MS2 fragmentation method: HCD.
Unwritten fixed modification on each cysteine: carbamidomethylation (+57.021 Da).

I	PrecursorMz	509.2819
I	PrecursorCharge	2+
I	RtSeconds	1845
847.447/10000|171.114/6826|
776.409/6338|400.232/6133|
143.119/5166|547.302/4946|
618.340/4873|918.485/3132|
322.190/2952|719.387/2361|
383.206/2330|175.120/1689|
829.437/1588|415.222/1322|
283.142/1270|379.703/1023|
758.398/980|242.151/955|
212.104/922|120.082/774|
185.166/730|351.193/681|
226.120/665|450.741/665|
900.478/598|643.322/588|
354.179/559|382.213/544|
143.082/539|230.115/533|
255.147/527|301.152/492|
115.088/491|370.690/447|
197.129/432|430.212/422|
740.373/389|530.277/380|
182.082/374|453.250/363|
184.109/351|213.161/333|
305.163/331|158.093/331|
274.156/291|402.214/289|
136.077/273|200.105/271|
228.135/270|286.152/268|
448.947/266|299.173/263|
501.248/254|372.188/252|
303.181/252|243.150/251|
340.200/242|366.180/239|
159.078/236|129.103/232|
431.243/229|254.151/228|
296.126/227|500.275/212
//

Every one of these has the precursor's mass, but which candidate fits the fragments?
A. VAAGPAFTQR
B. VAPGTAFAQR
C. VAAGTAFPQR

The answer is C, VAAGTAFPQR. Matched ions (b and y): 9 for A, 5 for B and 12 for C.

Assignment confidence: firm
Fragment ions:
- 175.120: y1
- 303.181: y2
- 400.232: y3
- 547.302: y4
- 618.340: y5
- 719.387: y6
- 776.409: y7
- 847.447: y8
- 918.485: y9
- 171.114: b2
- 242.151: b3
- 299.173: b4
- 158.093: y1-NH3
- 286.152: y2-NH3
- 383.206: y3-NH3
- 530.277: y4-NH3
- 351.193: y6-H2O^2
- 758.398: y7-H2O
- 379.703: y7-H2O^2
- 829.437: y8-H2O
- 415.222: y8-H2O^2
- 900.478: y9-H2O
- 450.741: y9-H2O^2
- 382.213: b5-H2O
- 453.250: b6-H2O
- 143.119: a2
- 500.275: parent-H2O^2
- 115.088: AA-CO internal
- 143.082: AA internal
- 159.078: GT internal
- 200.105: AAG internal
- 212.104: AGT-H2O internal
- 226.120: PQ internal
- 230.115: AGT internal
- 301.152: AAGT internal
- 120.082: imm F